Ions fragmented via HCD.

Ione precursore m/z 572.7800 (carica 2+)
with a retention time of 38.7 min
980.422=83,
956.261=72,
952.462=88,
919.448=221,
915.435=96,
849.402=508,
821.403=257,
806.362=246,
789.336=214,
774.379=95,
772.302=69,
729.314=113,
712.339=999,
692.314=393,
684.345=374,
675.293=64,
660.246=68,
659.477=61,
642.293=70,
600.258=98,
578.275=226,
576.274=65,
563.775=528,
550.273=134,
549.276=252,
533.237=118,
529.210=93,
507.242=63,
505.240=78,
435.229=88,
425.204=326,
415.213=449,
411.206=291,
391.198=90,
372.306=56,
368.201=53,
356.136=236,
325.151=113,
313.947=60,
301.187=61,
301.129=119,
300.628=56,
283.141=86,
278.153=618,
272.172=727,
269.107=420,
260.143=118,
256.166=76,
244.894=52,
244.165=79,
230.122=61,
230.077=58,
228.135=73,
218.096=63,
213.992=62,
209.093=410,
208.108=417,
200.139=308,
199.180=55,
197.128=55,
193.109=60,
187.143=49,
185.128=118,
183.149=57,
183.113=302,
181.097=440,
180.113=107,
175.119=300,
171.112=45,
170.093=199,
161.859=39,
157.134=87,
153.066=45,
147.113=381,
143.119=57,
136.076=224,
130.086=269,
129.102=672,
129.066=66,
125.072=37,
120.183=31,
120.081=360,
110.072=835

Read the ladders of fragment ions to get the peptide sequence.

The neutral mass of the precursor (m/z 572.7800, 2+) is 1143.545 Da.

The y ladder begins at 19.018 (water plus a proton) and is read from the C-terminus:
y1 147.113: +128.095 = K
y2 278.153: +131.040 = M
y3 415.213: +137.060 = H
y4 578.275: +163.062 = Y
y5 692.314: +114.039 = N
y6 806.362: +114.048 = N
y7 919.448: +113.086 = L/I
Interval from the last y ion to the full peptide (MH+): 225.10 = a gap (could be P + Q, in either order)

What the steps support is [225.10]LNNYHMK; they leave the rest open. Read L as L or I.

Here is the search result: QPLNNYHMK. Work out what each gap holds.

- QP: calculated 225.111, observed 225.10
The whole peptide comes to 1143.550 Da, against 1143.545 measured.

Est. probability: 99%
Labelled peaks: 110.072 (immonium H) | 129.102 (y(1)-18) | 130.086 (y(1)-17) | 136.076 (immonium Y) | 147.113 (y(1)) | 200.139 (LN-28 internal) | 208.108 (b(2)-18) | 209.093 (b(2)-17) | 228.135 (LN internal) | 260.143 (y(2)-18) | 269.107 (HM internal) | 278.153 (y(2)) | 301.129 (YH internal) | 415.213 (y(3)) | 425.204 (b(7)-18(2+)) | 505.240 (LNNY internal) | 549.276 (b(5)-18) | 563.775 (prec-18(2+)) | 578.275 (y(4)) | 675.293 (y(5)-17) | 692.314 (y(5)) | 712.339 (b(6)-18) | 789.336 (y(6)-17) | 806.362 (y(6)) | 849.402 (b(7)-18) | 919.448 (y(7))